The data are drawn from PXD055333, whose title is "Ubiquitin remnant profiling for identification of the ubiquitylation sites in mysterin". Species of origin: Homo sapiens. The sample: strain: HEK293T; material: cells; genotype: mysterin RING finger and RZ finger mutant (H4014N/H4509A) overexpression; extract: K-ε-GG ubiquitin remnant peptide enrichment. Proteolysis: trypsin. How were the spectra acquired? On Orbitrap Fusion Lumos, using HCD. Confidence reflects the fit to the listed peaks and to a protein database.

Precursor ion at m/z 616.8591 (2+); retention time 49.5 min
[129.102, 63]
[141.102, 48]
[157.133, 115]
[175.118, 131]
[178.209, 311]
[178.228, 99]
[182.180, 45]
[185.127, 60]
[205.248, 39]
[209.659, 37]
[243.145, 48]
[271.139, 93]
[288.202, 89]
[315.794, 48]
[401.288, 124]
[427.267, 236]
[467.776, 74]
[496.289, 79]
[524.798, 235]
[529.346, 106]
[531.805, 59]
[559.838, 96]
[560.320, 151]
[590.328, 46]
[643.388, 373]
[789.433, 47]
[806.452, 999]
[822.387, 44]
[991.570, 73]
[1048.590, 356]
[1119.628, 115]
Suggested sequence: LAK[+114.0429]YNQLLR 99%
Modified residues: a diglycine remnant of ubiquitin on K3 | Monoisotopic mass: 1231.7037 Da | Precursor error: -0.0 ppm | Explained intensity: 72% | Bonds covered: 8 of 8 | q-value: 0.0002 | From protein: Alpha-enolase (ENO1, P06733) | Organism: Homo sapiens | Neutral mass: 1231.704 Da | Stretches of unproven order: none
Peaks accounted for:
157.133,a2
175.118,y1
185.127,b2
288.202,y2
401.288,y3
427.267,b3
524.798,y7++
529.346,y4
560.320,y8++
590.328,b4
643.388,y5
789.433,y6-NH3
806.452,y6
1048.590,y7
1119.628,y8